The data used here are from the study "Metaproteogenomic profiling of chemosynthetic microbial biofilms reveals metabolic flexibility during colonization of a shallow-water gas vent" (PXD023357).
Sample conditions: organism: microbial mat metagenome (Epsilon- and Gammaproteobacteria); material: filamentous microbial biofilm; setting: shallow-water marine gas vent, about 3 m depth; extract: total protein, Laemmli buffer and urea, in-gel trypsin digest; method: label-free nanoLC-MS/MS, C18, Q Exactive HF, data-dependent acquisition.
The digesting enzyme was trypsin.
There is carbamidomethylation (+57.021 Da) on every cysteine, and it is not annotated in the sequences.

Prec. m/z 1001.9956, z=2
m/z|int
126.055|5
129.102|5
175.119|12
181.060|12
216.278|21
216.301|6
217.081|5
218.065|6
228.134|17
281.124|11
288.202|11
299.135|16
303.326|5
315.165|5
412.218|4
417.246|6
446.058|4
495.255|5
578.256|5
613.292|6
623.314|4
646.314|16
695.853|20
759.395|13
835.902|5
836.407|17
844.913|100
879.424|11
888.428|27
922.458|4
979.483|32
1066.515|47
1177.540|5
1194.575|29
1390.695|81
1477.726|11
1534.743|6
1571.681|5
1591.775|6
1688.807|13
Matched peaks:
175.119,y_1
288.202,y_2
417.246,y_3
646.314,y_5
759.395,y_6
922.458,y_7
979.483,y_8
1066.515,y_9
1194.575,y_10
1390.695,y_12
695.853,y_12(2+)
1477.726,y_13
1534.743,y_14
1591.775,y_15
1688.807,y_16
844.913,y_16(2+)
888.428,y_17(2+)
228.134,b_2
315.165,b_3
412.218,b_4
613.292,b_7
1177.540,y_10-NH3
835.902,y_16-H2O(2+)
836.407,y_16-NH3(2+)
879.424,y_17-H2O(2+)
281.124,int NSP-H2O
299.135,int NSP
495.255,int PGGSPV
Likeliest peptide: INSPGGSPVQSGYINDEIR
Estimated probability: 99%
Chemical formula: C85H135N25O31